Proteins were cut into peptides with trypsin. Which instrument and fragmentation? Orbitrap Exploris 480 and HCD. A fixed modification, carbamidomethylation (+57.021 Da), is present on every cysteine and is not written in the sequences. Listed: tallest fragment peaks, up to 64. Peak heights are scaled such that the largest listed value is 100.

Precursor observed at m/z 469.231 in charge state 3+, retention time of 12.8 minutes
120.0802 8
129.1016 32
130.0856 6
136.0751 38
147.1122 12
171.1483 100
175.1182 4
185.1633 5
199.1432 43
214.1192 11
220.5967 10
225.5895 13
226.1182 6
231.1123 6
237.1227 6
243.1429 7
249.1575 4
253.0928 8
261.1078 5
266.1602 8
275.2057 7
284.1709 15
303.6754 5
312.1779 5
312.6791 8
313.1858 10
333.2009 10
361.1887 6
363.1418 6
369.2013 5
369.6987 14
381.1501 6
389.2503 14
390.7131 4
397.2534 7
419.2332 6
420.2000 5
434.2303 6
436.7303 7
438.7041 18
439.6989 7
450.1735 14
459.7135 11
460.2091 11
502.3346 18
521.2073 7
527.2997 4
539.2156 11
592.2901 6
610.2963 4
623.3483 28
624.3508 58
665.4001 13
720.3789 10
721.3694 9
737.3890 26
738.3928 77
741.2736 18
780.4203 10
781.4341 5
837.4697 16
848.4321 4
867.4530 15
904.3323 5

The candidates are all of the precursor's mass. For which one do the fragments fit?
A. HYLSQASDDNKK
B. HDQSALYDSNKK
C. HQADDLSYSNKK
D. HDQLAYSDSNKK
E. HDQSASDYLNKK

E - HDQSASDYLNKK. b and y ions matched: 3 for A, 8 for B, 3 for C, 5 for D and 15 for E.

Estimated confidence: very high
Peaks accounted for: 147.11 [y1 +K], 275.21 [y2 +K], 389.25 [y3 +N], 502.33 [y4 +L], 665.40 [y5 +Y], 333.20 [y5 2+], 780.42 [y6 +D], 390.71 [y6 2+], 867.45 [y7 +S], 434.23 [y7 2+], 253.09 [b2 +HD], 381.15 [b3 +Q], 539.22 [b5 +SA], 741.27 [b7 +SD], 904.33 [b8 +Y], 129.10 [y1-H2O], 130.09 [y1-NH3], 363.14 [b3-H2O], 450.17 [b4-H2O], 225.59 [b4-H2O 2+], 521.21 [b5-H2O], 261.11 [b5-H2O 2+], 136.08 [immonium Y]